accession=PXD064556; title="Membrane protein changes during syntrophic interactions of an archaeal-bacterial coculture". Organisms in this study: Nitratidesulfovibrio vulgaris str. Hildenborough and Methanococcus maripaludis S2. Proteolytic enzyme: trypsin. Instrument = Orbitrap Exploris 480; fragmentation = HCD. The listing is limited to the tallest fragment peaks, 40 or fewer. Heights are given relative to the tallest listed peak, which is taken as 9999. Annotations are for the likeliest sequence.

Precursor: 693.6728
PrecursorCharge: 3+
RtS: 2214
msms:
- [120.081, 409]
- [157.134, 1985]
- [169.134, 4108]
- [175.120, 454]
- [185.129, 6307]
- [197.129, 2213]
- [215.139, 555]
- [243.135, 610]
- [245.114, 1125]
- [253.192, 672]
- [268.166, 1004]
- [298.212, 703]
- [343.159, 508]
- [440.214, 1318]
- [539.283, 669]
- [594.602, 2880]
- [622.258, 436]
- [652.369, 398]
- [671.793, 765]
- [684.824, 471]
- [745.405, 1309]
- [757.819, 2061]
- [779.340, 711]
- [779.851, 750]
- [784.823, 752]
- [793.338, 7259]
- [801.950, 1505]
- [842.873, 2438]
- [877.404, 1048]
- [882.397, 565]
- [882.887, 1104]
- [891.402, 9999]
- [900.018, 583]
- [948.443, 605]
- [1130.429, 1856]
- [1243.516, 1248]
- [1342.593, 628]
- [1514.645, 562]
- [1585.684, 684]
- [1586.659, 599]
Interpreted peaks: immonium F 120.081; a2 215.139; b2 243.135
Peptide: LEMFFMSGADAGKFTEAVK
Posterior probability: 0.45
Precursor neutral mass: 2077.997 Da